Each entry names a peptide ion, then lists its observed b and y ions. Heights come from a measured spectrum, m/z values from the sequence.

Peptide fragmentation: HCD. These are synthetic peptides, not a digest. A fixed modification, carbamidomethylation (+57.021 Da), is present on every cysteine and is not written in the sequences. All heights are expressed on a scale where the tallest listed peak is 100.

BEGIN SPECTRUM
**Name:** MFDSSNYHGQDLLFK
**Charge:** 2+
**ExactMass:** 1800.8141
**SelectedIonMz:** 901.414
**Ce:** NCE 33
         m/e           RA   annotation
     147.113         50.0           y1
     279.116         25.0           b2
     294.181        100.0           y2
     394.143         27.0           b3
     407.265         23.0           y3
     479.261          7.0        y8^2+
     481.175          7.0           b4
     520.349         24.0           y4
     560.793          4.0        y9^2+
     568.207          3.0           b5
     617.814          4.0       y10^2+
     635.376          9.0           y5
     641.743         15.0       b11^2+
     661.330          6.0       y11^2+
     682.250          4.0           b6
     704.846         19.0       y12^2+
     762.360         12.0       y13^2+
     763.435          6.0           y6
     820.456         58.0           y7
     828.362          4.0       b14^2+
     835.894          9.0       y14^2+
     845.313          9.0           b7
     957.515         48.0           y8
     982.372         18.0           b8
    1039.394          6.0           b9
    1120.579         17.0           y9
    1167.452          6.0          b10
    1234.621         10.0          y10
    1282.479         31.0          b11
    1321.654          9.0          y11
    1395.563         22.0          b12
    1408.686          7.0          y12
    1508.647         13.0          b13
    1523.713          8.0          y13
    1655.716          1.0          b14
END SPECTRUM

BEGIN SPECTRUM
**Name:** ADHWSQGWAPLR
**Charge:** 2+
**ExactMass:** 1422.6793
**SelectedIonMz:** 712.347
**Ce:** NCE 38
         m/e           RA   annotation
     175.119         28.0           y1
     324.130         86.0           b3
     385.256         22.0           y3
     456.293         18.0           y4
     510.210          7.0           b4
     597.242          2.0           b5
     619.315          2.0       y10^2+
     642.372          7.0           y5
     699.394         27.0           y6
     782.322          4.0           b7
     827.452         21.0           y7
     914.484        100.0           y8
    1100.564         57.0           y9
END SPECTRUM

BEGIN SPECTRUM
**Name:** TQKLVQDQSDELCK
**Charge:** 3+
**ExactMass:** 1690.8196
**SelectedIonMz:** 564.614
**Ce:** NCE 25
         m/e           RA   annotation
     147.113         11.0           y1
     230.114         36.0           b2
     285.684          2.0        b5^2+
     307.143         18.0           y2
     332.652          1.0        y5^2+
     349.713         13.0        b6^2+
     358.208          6.0           b3
     376.168          6.0        y6^2+
     407.227         30.0        b7^2+
     420.228         13.0           y3
     440.197          6.0        y7^2+
     471.256         18.0        b8^2+
     471.293         12.0           b4
     497.711          6.0        y8^2+
     514.772          7.0        b9^2+
     549.270         19.0           y4
     561.740         17.0        y9^2+
     570.361         25.0           b5
     572.286          4.0       b10^2+
     611.274          4.0       y10^2+
     636.807          4.0       b11^2+
     664.297         39.0           y5
     667.816          4.0       y11^2+
     693.349          2.0       b12^2+
     698.420         12.0           b6
     731.864         82.0       y12^2+
     751.329        100.0           y6
     773.364          1.0       b13^2+
     795.893         10.0       y13^2+
     813.446         14.0           b7
     879.388         17.0           y7
     941.505          3.0           b8
     994.415         31.0           y8
    1122.473          3.0           y9
END SPECTRUM

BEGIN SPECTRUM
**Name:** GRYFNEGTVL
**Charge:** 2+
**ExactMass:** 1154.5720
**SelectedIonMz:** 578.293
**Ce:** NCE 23
         m/e           RA   annotation
     132.102         17.0           y1
     214.130          2.0           b2
     231.170         36.0           y2
     332.218          2.0           y3
     377.193          1.0           b3
     384.177          1.0        b6^2+
     389.239          2.0           y4
     412.688          3.0        b7^2+
     463.212         24.0        b8^2+
     512.746         15.0        b9^2+
     518.282          1.0           y5
     524.262          4.0           b4
     638.305          7.0           b5
     767.347         10.0           b6
     824.369         12.0           b7
     925.416        100.0           b8
    1024.485         41.0           b9
END SPECTRUM

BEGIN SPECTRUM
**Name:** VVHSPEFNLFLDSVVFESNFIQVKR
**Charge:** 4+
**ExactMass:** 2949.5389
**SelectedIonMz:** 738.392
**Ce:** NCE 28
         m/e           RA   annotation
     175.119         14.0           y1
     199.144          3.0           b2
     303.214         11.0           y2
     325.169          2.0        b6^2+
     336.203          9.0           b3
     398.703          4.0        b7^2+
     402.282          9.0           y3
     423.235         16.0           b4
     455.725         30.0        b8^2+
     489.277          2.0       y12^3+
     496.288         11.0        y8^2+
     512.267         37.0        b9^2+
     520.288          1.0           b5
     530.341         18.0           y4
     560.809          9.0        y9^2+
     585.801         12.0       b10^2+
     634.343         45.0       y10^2+
     642.343          4.0       b11^2+
     643.425         11.0           y5
     649.330         20.0           b6
     683.878         72.0       y11^2+
     699.856          3.0       b12^2+
     733.412         22.0       y12^2+
     743.372          2.0       b13^2+
     776.928         37.0       y13^2+
     790.493          9.0           y6
     796.399         17.0           b7
     834.441         96.0       y14^2+
     890.983        100.0       y15^2+
     904.536         10.0           y7
     910.442         71.0           b8
     964.517         66.0       y16^2+
     991.568         28.0           y8
    1021.060         10.0       y17^2+
    1023.526         58.0           b9
    1078.081          2.0       y18^2+
    1120.611         24.0           y9
    1154.568          4.0       b20^2+
    1170.594         17.0          b10
    1267.679         37.0          y10
    1283.678          1.0          b11
    1366.748         15.0          y11
END SPECTRUM

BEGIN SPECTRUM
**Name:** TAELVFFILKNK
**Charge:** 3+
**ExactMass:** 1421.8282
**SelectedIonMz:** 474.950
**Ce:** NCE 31
         m/e           RA   annotation
     147.113          8.0           y1
     173.092        100.0           b2
     251.671          3.0        y4^2+
     261.156         52.0           y2
     302.135         25.0           b3
     308.213          5.0        y5^2+
     381.747         14.0        y6^2+
     389.251         42.0           y3
     415.219         13.0           b4
     455.281         38.0        y7^2+
     502.335         70.0           y4
     504.816         33.0        y8^2+
     514.287          9.0           b5
     561.358         23.0        y9^2+
     615.419         60.0           y5
     625.879         24.0       y10^2+
     661.398         15.0       y11^2+
     762.487         87.0           y6
     808.424          1.0           b7
     909.556        100.0           y7
    1008.624         31.0           y8
    1121.708          4.0           y9
END SPECTRUM

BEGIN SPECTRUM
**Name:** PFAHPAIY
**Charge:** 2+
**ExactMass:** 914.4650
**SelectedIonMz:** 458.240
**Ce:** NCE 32
         m/e           RA   annotation
     182.081         61.0           y1
     227.116          3.0        b4^2+
     245.128          7.0           b2
     275.642         35.0        b5^2+
     295.165         27.0           y2
     311.161        100.0        b6^2+
     316.166         13.0           b3
     367.703          9.0        b7^2+
     453.224         99.0           b4
     463.255         24.0           y4
     550.277         11.0           b5
     600.314          2.0           y5
     621.314         62.0           b6
     671.351          4.0           y6
     734.398         13.0           b7
     818.420         12.0           y7
END SPECTRUM

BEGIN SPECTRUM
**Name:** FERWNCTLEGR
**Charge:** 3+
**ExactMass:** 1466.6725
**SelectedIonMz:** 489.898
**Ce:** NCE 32
         m/e           RA   annotation
     175.119         14.0           y1
     232.140         57.0           y2
     237.637          3.0        y4^2+
     277.118          7.0           b2
     310.153          1.0        b4^2+
     361.183         87.0           y3
     367.174         12.0        b5^2+
     368.176          3.0        y6^2+
     433.219         15.0           b3
     447.190          6.0        b6^2+
     474.267        100.0           y4
     575.315         52.0           y5
     596.288         30.0        y9^2+
     619.299          9.0           b4
     660.809         31.0       y10^2+
     733.342         33.0           b5
     735.345         15.0           y6
     849.388          3.0           y7
     893.372          4.0           b6
     994.420          4.0           b7
    1035.468          1.0           y8
END SPECTRUM

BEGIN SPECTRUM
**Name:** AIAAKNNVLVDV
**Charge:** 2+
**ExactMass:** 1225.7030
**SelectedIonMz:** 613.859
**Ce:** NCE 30
         m/e           RA   annotation
     118.086         15.0           y1
     185.128         56.0           b2
     233.113        100.0           y2
     256.166         19.0           b3
     327.203          9.0           b4
     332.182         24.0           y3
     342.195         10.0        b7^2+
     391.730         54.0        b8^2+
     445.266          6.0           y4
     448.272         13.0        b9^2+
     455.298          5.0           b5
     497.806          3.0       b10^2+
     569.341         16.0           b6
     683.383         35.0           b7
     782.452         92.0           b8
     895.536         72.0           b9
     900.515          6.0           y8
     971.552          7.0           y9
     994.604         23.0          b10
    1042.589         25.0          y10
    1109.631          7.0          b11
END SPECTRUM